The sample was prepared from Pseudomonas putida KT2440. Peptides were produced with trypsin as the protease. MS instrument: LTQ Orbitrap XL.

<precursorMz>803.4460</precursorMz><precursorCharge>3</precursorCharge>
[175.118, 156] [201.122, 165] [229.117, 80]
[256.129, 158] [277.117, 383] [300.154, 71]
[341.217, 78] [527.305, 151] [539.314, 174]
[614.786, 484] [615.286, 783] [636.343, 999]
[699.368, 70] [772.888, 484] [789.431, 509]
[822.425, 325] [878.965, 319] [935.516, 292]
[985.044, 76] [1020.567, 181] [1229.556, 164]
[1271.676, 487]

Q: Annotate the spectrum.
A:
y11++ 636.34
y6 789.43
y11 1271.68
y14++ 772.89
y15++ 822.43
y16++ 878.97
y17++ 935.52
y19++ 1020.57
b6 539.31
b3 256.13
y1 175.12
y4 527.31
int. GLAV 341.22
y18++ 985.04

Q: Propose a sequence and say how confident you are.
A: TPGLAVILVGTDPASQVYVSHKR, 0.99

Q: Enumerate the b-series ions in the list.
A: b3 and b6.

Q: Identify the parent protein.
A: Bifunctional protein FolD 2 (folD2, Q88KM5), residues 33 to 55.

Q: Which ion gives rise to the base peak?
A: The ion y11++ gives the peak at m/z 636.343; it corresponds to the last 11 residues (PASQVYVSHKR), charge 2+.